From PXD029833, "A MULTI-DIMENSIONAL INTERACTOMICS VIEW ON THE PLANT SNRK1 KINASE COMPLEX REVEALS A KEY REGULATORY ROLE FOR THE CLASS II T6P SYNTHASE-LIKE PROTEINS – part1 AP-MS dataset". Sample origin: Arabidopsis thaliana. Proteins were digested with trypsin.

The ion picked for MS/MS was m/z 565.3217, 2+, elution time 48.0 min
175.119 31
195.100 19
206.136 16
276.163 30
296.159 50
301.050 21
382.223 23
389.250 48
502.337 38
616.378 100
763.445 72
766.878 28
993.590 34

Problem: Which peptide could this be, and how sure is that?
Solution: [-17.0265]-QALAFNIITR
Match probability: 0.99
Alternatives: none

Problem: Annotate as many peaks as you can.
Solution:
| m/z | ion |
|---|---|
| 175.119 | y1 |
| 276.163 | y2 |
| 296.159 | b3 |
| 382.223 | y6++ |
| 389.250 | y3 |
| 502.337 | y4 |
| 616.378 | y5 |
| 763.445 | y6 |

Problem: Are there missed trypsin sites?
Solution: Zero.

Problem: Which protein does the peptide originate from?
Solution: (thale cress) hypothetical protein (AT9943_LOCUS19399, A0A7G2F951), residues 562 to 571 (not unique: other genes encoding it, 1).

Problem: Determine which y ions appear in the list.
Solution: y1, y2, y3, y4, y5 and y6.